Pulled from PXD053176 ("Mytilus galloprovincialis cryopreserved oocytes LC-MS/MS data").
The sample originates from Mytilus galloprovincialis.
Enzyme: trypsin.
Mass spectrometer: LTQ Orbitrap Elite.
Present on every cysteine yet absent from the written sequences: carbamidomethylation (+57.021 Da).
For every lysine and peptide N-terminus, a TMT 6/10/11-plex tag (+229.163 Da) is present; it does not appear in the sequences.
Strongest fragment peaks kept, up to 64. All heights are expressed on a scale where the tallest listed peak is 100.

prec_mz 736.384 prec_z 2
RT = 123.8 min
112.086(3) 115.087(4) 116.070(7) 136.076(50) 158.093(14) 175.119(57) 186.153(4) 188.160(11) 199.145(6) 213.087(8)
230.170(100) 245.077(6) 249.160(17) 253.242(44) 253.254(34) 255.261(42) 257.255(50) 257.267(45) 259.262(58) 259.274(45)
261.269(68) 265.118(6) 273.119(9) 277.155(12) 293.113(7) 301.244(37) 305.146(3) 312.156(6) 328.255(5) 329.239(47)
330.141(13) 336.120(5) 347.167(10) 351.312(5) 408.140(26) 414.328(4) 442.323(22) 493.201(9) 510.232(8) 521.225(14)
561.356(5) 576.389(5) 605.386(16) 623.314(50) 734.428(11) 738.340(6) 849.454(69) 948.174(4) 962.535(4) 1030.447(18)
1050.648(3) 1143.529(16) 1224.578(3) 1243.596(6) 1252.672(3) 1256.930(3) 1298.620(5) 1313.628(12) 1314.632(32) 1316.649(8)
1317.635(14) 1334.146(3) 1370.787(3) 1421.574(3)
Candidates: {"VIYEDLYGDR": 0.99}
Modified residues: only the fixed ones; Molecular formula: C64[13C]4H103N14[15N]O21; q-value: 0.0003; Protein match: Fibronectin type-III domain-containing protein (MGAL_10B092091, A0A8B6GH59); Position in protein: 591-600; Measured neutral mass: 1470.753 Da; Order not fixed by the main ion series: G8-D9
Fragment annotation: 230.170 -> intact tag; 849.454 -> b5; 175.119 -> y1; 136.076 -> imm. Y; 623.314 -> y5; 329.239 -> b1; 301.244 -> a1; 408.140 -> int YED; 442.323 -> b2; 1030.447 -> y8; 1143.529 -> y9; 605.386 -> b3; 158.093 -> y1-NH3; 521.225 -> int IYED; 330.141 -> y3-NH3; 734.428 -> b4; 347.167 -> y3; 273.119 -> y2-NH3; 493.201 -> y4-NH3; 510.232 -> y4; 738.340 -> y6; 336.120 -> int YGD; 962.535 -> b6; 414.328 -> a2; 112.086 -> imm. R-NH3